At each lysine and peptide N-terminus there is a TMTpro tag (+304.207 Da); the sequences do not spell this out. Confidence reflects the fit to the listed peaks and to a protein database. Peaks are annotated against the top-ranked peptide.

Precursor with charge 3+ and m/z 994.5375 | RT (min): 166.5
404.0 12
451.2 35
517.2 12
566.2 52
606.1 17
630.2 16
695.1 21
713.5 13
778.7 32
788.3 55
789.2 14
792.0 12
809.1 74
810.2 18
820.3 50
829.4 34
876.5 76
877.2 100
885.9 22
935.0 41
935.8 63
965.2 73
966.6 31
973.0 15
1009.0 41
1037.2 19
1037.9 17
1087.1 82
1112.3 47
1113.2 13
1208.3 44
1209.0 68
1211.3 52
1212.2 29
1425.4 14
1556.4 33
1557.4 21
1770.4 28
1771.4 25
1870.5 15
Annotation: 451.2 = y1, 566.2 = y2, 695.1 = y3, 809.1 = y4, 965.2 = y6, 1112.3 = y7, 1211.3 = y8, 606.1 = y8++, 1425.4 = y10, 404.0 = b1, 517.2 = b2, 630.2 = b3, 788.3 = b5, 1556.4 = b12, 778.7 = b12++, 829.4 = b13++, 885.9 = b14++, 935.8 = b15++, 1009.0 = b16++, 1037.2 = b17++, 1087.1 = b18++, 1209.0 = b20++, 792.0 = y4-NH3, 820.3 = b13-H2O++, 713.5 = y10++ or b11-H2O++, 789.2 = b5 M+1, 810.2 = y4 M+1, 1113.2 = y7 M+1, 1212.2 = y8 M+1, 1557.4 = b12 M+1
Candidate: VIISAPANEEDITIVM[Oxidation]GVNEDK (almost certain, 99%)
Molecular formula: C117[13C]14H219N27[15N]4O44S
Precursor error: -0.6 ppm
Explained intensity: 73%
Cleavages seen: 14 of 21
Measured neutral mass: 2980.591 Da
Residues the ladder does not order: S4-A5, P6-I12

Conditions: Source organism: Bacillus phage SPO1. Infected lysate plus ligand (200 µM) heated 48–58 °C; soluble fraction reduced, alkylated, precipitated, trypsin/LysC digested, TMTpro 16-plex labelled, pooled, high-pH fractionated (6); Orbitrap Eclipse with FAIMS, 180-min nanoLC, SPS-MS3 quantification. Sample details: material: phage-infected cell lysate; extract: soluble protein after heat treatment (PISA); multiplexed conditions: buffer control, 3′3′-cGAMP 200 µM, 3′3′-cGG 200 µM; heat gradient 48–58 °C. Digestion of the proteins employed trypsin. Acquisition: CID on Orbitrap Eclipse. Fragment tolerance: 0.5 m/z.